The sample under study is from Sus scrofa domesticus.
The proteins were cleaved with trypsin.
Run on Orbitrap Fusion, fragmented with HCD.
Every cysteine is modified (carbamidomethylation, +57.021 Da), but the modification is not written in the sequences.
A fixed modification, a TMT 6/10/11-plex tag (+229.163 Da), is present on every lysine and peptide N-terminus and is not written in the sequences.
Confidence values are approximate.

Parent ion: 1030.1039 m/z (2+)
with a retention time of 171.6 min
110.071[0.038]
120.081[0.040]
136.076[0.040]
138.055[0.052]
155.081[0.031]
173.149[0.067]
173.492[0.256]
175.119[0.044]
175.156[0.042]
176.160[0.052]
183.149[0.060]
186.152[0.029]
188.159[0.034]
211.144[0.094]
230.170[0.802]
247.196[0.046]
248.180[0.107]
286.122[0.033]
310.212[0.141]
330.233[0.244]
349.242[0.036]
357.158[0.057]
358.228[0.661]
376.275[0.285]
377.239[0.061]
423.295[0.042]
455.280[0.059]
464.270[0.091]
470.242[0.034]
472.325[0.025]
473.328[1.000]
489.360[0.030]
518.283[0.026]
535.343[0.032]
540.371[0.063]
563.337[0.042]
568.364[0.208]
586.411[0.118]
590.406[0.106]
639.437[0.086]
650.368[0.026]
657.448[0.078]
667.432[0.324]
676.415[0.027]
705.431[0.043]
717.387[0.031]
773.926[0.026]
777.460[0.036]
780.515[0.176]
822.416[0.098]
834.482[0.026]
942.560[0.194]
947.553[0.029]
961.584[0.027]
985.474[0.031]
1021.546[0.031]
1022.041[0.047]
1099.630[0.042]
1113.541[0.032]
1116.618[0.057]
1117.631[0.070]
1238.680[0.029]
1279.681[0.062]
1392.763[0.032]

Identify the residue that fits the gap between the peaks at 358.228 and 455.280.
Observed 97.052, residue mass 97.053, matched to proline (P).

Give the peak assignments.
136.076  Imm-Y
155.081  internal-PG
183.149  internal-PL-CO
211.144  internal-PL
230.170  cleaved tag
286.122  internal-PGM
310.212  internal-PLV
330.233  a(1)
357.158  internal-PGMA
358.228  b(1)
376.275  y(1)
423.295  internal-PLVI
455.280  b(2)
470.242  internal-PGMAL
473.328  y(2)
540.371  a(3)
568.364  b(3)
586.411  y(3)
639.437  y(4)-H2O
657.448  y(4)
667.432  b(4)
780.515  b(5)
942.560  y(7)
1099.630  b(8)-H2O
1116.618  y(9)
1117.631  y(9) M+1
1279.681  y(10)
1392.763  y(11)

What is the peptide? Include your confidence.
QPLVIYSSPGMALPK
Reliability: near certain, 99%
Lower-ranked matches: none found

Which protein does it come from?
Carnitine O-acetyltransferase (CRAT, A0A287A2X3), residues 231 to 245; number of other genes with the same peptide: 13.

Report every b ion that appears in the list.
b1, b2, b3, b4 and b5.

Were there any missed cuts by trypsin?
No, none.